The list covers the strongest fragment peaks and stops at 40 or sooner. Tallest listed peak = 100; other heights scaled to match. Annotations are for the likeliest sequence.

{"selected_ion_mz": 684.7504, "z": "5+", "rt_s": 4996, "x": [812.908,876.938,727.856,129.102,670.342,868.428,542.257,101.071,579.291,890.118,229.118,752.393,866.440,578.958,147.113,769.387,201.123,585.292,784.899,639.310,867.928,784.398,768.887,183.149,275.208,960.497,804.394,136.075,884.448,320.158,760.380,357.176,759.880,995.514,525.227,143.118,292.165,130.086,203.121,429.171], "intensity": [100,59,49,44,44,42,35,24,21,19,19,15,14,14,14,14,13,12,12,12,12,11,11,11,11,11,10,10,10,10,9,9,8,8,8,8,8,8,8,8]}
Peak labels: 101.07 -> Q immonium, 129.10 -> y1-H2O, 130.09 -> y1-NH3, 136.08 -> Y immonium, 147.11 -> y1, 201.12 -> a2, 229.12 -> b2, 275.21 -> y2, 292.17 -> int. YK, 357.18 -> b3, 525.23 -> b6-NH3, 542.26 -> b6, 585.29 -> y9 2+, 639.31 -> b7, 670.34 -> y11 2+, 727.86 -> y12 2+, 752.39 -> b8, 768.89 -> b16-H2O 2+, 769.39 -> b16-H2O 2+ isotope, 784.40 -> y13 2+, 784.90 -> y13 2+ isotope, 804.39 -> y14-NH3 2+, 812.91 -> y14 2+, 866.44 -> y23 3+, 867.93 -> y15-H2O 2+, 868.43 -> y15-NH3 2+, 876.94 -> y15 2+, 890.12 -> y24 3+
Possible identities:
* LDQGGAPLAGTNKETTIQGLDGLSERC[Carbamidomethyl]AQYKK - 90%
Calculated monoisotopic mass: 3418.7151 Da
Mass error: +0.2 ppm
Explained intensity: 83%
Bond coverage: 14 of 31
Protein: Fructose-bisphosphate aldolase B (ALDOB, P05062)
Protein positions: 109-140
Species: Homo sapiens

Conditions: The biological material was derived from Homo sapiens. Experimental condition: method: Q Exactive, LC-MS/MS. The protease here was trypsin. Dissociation method: HCD.